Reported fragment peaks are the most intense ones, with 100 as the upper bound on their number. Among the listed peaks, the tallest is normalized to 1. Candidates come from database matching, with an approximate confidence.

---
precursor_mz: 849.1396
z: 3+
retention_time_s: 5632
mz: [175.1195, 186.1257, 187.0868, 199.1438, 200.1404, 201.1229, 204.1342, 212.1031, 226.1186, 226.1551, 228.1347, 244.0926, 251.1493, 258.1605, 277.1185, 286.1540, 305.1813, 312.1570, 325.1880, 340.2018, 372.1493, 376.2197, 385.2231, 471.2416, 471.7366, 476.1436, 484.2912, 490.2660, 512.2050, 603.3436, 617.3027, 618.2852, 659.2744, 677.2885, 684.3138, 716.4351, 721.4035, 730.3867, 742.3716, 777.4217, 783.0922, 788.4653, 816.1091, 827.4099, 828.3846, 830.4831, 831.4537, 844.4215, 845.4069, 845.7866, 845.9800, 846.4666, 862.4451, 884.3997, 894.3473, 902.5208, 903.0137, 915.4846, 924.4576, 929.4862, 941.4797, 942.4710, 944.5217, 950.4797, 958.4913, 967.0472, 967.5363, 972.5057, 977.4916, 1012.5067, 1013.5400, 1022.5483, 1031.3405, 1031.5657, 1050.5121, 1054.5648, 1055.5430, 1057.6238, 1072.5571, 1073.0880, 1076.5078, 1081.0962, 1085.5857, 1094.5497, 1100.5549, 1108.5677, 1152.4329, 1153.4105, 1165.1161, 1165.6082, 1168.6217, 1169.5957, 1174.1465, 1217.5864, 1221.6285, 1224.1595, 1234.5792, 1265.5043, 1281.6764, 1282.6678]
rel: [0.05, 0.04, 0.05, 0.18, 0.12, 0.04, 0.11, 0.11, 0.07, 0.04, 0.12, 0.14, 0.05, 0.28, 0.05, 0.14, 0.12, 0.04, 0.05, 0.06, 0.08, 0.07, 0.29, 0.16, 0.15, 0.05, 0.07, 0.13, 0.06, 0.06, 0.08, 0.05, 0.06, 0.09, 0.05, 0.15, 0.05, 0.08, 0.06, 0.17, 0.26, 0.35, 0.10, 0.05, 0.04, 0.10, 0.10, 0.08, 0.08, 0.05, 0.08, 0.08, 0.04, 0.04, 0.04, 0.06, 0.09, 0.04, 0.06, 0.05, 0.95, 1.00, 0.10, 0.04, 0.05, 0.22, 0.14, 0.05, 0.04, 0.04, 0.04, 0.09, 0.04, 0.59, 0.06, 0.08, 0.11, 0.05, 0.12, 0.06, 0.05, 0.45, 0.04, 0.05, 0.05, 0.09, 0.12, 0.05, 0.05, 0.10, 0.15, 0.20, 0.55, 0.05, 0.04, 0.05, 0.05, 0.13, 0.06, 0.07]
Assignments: y2 = 204.1342; y3 = 305.1813; y4 = 376.2197; y5 = 490.2660; y6 = 603.3436; y7 = 716.4351; y8 = 831.4537; y10 = 1057.6238; y14^2+ = 788.4653; y15^2+ = 845.9800; y16^2+ = 902.5208; y17^2+ = 967.0472; y18^2+ = 1031.5657; y19^2+ = 1081.0962; y20^2+ = 1174.1465; y20^3+ = 783.0922; b2 = 199.1438; b3 = 385.2231; b4 = 484.2912; b6 = 742.3716; b15^2+ = 915.4846; b18^2+ = 1085.5857; y2-H2O = 186.1257; y18-H2O^2+ = 1022.5483; y20-H2O^2+ = 1165.1161; y20-NH3^2+ = 1165.6082; internal VEEI = 471.2416
Putative IDs: {"VVWVEEIDKRSFLLDLLNATGK": "toss-up, 50%", "VVWVEELDKRSFLLDLLNATGK": "toss-up, 50%"}
The sequence fits with Ile and with Leu.
Neutral mass: 2544.397 Da

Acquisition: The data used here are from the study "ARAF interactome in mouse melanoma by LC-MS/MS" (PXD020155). Material from Mus musculus was analysed. Conditions of this sample: strain: NRAS-mutated mouse melanoma cells; material: cultured melanoma cells; medium: HAM F-12 with 10% fetal bovine serum; extract: anti-ARAF immunoprecipitation, on-bead tryptic digest. Peptides were generated by digestion with trypsin. The spectra come from Q Exactive HF-X, and fragmentation was by HCD.